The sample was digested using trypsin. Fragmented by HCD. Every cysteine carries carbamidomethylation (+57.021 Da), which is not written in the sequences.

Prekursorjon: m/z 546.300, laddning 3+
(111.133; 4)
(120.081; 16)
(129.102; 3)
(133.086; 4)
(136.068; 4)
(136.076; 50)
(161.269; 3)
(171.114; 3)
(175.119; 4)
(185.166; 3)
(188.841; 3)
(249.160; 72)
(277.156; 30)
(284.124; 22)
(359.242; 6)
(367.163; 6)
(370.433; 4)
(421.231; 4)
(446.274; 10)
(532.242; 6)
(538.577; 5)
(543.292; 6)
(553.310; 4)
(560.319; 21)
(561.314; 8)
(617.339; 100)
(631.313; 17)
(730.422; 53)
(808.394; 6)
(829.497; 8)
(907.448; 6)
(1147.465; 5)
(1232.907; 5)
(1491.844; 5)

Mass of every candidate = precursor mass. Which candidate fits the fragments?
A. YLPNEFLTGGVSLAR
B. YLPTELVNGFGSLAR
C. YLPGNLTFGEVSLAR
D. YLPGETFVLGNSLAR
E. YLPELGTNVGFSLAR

Option D: YLPGETFVLGNSLAR. Number of matched b and y ions: 4 for A, 4 for B, 4 for C, 9 for D and 4 for E.

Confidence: 0.90
Peak identities: y6 (617.339) | a2 (249.160) | y7 (730.422) | imm. Y (136.076) | b2 (277.156) | int. PGE (284.124) | y5 (560.319) | int. PGETFV (631.313) | imm. F (120.081) | y4 (446.274) | y8 (829.497) | int. PGETF (532.242) | b7 (808.394) | y5-NH3 (543.292) | y3 (359.242) | y1 (175.119) | int. LG (171.114)